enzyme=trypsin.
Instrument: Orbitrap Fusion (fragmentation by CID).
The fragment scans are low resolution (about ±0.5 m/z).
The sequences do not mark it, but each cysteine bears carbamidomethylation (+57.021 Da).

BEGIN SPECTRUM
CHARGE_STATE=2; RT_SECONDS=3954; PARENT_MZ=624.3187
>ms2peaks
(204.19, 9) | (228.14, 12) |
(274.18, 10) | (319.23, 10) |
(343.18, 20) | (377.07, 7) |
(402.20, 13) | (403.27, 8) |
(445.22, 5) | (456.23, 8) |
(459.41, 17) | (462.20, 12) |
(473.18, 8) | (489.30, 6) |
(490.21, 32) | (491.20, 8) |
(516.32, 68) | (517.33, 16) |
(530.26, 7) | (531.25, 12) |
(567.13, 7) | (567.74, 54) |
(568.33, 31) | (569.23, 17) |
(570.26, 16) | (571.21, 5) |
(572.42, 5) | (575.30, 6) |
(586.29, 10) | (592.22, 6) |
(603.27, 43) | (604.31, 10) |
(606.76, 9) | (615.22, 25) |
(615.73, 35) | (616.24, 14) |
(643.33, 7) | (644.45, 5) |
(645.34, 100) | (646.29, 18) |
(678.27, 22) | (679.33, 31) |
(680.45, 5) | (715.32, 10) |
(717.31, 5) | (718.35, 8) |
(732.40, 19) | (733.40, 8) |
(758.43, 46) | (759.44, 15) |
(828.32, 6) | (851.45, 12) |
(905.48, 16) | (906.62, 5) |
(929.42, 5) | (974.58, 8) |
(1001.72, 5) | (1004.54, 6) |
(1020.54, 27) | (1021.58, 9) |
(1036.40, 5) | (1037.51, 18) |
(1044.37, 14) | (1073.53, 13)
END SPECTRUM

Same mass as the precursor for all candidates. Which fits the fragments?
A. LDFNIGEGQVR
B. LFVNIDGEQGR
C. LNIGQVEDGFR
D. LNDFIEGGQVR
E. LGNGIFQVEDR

Option D.

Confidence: 99%
Peak identities: y6 (645.34), y5 (516.32), y10²⁺ (567.74), y7 (758.43), b5 (603.27), p-H2O²⁺ (615.73), b4 (490.21), y9 (1020.54), b3 (343.18), b6 (732.40), y6 iso1 (646.29), y4 (459.41), y8 (905.48), y5 iso1 (517.33), y7 iso1 (759.44), b10 (1073.53), y3 (402.20), b2 (228.14), a4 (462.20), y2 (274.18), b5 iso1 (604.31), b5-NH3 (586.29), b6-NH3 (715.32), y9 iso1 (1021.58), b4-NH3 (473.18), b4 iso1 (491.20), b6 iso1 (733.40), b9 (974.58), a5 (575.30), b8-H2O (828.32), y8 iso1 (906.62)